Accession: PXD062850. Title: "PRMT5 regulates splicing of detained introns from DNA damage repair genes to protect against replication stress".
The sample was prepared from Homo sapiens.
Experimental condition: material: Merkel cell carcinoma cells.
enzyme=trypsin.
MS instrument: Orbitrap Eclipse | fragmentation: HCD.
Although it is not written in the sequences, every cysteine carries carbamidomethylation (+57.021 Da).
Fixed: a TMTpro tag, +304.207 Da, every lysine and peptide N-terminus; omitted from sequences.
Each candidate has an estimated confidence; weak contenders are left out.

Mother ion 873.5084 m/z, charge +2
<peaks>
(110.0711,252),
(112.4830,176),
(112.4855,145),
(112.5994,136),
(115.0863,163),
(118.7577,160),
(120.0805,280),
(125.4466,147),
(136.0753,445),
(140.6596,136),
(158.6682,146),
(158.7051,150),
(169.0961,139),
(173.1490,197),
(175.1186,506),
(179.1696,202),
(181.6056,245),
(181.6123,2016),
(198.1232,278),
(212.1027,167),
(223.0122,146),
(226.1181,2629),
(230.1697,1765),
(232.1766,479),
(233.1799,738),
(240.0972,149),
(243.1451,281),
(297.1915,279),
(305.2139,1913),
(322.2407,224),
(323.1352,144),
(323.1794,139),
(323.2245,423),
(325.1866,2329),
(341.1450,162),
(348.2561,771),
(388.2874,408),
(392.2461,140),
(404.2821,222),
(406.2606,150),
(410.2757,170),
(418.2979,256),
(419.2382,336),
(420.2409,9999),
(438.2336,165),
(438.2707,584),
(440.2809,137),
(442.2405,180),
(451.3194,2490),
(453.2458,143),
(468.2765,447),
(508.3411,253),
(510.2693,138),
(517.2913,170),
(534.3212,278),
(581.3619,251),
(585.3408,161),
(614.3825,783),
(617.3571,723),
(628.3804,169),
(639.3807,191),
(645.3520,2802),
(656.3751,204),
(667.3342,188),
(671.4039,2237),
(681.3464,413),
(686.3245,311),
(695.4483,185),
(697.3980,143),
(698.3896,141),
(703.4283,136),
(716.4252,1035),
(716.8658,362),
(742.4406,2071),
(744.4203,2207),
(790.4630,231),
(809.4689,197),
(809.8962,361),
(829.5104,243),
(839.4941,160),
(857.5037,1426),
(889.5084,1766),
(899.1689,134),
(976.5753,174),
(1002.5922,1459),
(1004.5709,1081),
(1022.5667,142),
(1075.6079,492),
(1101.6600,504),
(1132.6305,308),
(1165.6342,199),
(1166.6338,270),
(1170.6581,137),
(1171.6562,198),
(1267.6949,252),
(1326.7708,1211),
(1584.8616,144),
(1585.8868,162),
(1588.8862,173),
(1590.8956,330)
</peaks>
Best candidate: DPQVLFAGYK
Assignment confidence: near certain
Next best: -
Mods: only the fixed ones; Monoisotopic mass: 1745.0009 Da; Precursor error: +0.8 ppm; Share of listed intensity explained: 68%; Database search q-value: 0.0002; Order not fixed by the main ion series: none
Peak annotations: 120.0805: Imm-F, 136.0753: Imm-Y, 198.1232: int. PQ-CO, 226.1181: int. PQ, 305.2139: intact tag, 325.1866: int. PQV, 392.2461: a1, 420.2409: b1, 438.2707: int. PQVL, 451.3194: y1, 517.2913: b2, 585.3408: int. PQVLF, 614.3825: y2, 617.3571: a3, 645.3520: b3, 656.3751: int. PQVLFA, 671.4039: y3, 716.4252: a4, 742.4406: y4, 744.4203: b4, 829.5104: a5, 839.4941: b5-H2O, 857.5037: b5, 889.5084: y5, 976.5753: a6, 1002.5922: y6, 1004.5709: b6, 1075.6079: b7, 1101.6600: y7, 1132.6305: b8, 1326.7708: y9